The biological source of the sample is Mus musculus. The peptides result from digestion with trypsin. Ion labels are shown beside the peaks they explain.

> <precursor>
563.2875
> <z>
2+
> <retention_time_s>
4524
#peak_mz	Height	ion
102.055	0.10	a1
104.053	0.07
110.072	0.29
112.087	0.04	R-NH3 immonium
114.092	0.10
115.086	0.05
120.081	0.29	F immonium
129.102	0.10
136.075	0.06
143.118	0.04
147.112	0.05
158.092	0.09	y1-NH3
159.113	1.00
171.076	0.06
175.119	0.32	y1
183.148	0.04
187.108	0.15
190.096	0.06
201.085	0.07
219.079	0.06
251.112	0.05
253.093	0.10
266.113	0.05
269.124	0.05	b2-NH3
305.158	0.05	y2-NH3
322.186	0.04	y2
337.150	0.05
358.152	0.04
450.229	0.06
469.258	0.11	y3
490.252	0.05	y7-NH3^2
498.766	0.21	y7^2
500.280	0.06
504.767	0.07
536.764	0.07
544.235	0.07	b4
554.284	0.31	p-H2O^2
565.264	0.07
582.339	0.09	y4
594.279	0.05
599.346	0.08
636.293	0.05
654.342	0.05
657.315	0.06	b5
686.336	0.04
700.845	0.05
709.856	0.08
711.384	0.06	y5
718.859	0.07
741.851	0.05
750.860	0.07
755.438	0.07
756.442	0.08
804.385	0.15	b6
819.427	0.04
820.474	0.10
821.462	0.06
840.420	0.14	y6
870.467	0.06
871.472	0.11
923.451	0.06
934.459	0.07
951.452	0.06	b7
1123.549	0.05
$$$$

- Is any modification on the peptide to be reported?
  None.

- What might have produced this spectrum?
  {"EREELFFR": 0.99}

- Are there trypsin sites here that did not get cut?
  Yes: after R2 (1 in all).

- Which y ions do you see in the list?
  y1, y2, y3, y4, y5, y6 and y7.